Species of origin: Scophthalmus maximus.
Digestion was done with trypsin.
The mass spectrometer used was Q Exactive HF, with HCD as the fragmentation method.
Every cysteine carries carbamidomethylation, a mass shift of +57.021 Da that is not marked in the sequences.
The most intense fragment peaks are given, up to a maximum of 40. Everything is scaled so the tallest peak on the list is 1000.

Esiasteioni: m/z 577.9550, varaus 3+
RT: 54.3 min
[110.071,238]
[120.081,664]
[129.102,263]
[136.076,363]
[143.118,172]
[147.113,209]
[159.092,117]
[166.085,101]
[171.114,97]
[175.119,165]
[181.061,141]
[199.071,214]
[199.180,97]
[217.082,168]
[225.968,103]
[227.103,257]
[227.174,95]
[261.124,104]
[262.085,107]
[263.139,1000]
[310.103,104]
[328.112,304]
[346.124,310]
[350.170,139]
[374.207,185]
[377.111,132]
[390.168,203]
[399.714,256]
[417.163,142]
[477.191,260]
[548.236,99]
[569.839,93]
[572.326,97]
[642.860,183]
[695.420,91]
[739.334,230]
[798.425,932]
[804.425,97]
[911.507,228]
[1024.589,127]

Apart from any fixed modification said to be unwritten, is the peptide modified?
Yes. Present: oxidation on M2.

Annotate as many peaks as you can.
110.07 -> Imm-H; 120.08 -> Imm-F; 136.08 -> Imm-Y; 175.12 -> y_1; 262.09 -> b_2; 374.21 -> PYL internal; 377.11 -> b_3; 399.71 -> y_6++; 572.33 -> y_4; 642.86 -> y_10++; 798.43 -> y_6; 911.51 -> y_7; 1024.59 -> y_8

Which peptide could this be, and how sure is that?
NM[Oxidation]DAPYLLPEHIFR, very strong

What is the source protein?
Protein EFR3 homolog A (EFR3A, A0A8D3BUG4), residues 642 to 655; it is shared, with other genes numbering 1.

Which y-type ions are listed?
y1, y4, y6, y7, y8 and y10.

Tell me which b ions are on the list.
b2 and b3.